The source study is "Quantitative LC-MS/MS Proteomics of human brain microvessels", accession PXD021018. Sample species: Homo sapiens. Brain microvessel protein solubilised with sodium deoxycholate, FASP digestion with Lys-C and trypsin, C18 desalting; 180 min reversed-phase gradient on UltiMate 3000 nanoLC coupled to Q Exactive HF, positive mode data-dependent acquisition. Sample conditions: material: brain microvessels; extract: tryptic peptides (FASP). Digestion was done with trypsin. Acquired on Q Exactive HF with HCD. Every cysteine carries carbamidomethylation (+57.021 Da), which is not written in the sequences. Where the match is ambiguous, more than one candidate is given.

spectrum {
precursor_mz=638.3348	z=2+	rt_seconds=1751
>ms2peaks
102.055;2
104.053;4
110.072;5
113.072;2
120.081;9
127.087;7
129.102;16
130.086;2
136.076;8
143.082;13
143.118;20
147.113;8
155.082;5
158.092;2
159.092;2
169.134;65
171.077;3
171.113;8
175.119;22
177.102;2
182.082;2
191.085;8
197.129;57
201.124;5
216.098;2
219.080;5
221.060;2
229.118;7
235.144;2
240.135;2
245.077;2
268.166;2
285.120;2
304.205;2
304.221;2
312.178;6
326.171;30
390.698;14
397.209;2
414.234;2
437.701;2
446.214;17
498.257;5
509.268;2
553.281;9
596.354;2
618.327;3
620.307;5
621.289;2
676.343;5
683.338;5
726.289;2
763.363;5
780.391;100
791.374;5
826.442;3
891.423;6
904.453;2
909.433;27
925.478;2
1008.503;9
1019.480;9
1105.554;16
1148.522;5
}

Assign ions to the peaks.
102.055 is E immonium, 110.072 is H immonium, 127.087 is int. PG-CO, 143.118 is a2, 155.082 is int. PG, 158.092 is y1-NH3, 159.092 is W immonium, 169.134 is int. VP-CO, 171.113 is b2, 175.119 is y1, 197.129 is int. VP, 201.124 is int. VE-CO, 229.118 is int. VE, 268.166 is b3, 312.178 is y2, 326.171 is int. PVE, 390.698 is y6++, 446.214 is y7-H2O++, 498.257 is y3, 553.281 is y9++, 683.338 is y5, 763.363 is y6-NH3, 780.391 is y6, 891.423 is y7-H2O, 909.433 is y7, 1008.503 is y8, 1105.554 is y9

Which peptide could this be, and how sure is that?
AVPVEPGQWHR (0.99)

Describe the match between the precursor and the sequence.
The calculated m/z is 638.3333, so the error is +2.4 ppm.

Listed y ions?
y1, y2, y3, y5, y6, y7, y8 and y9.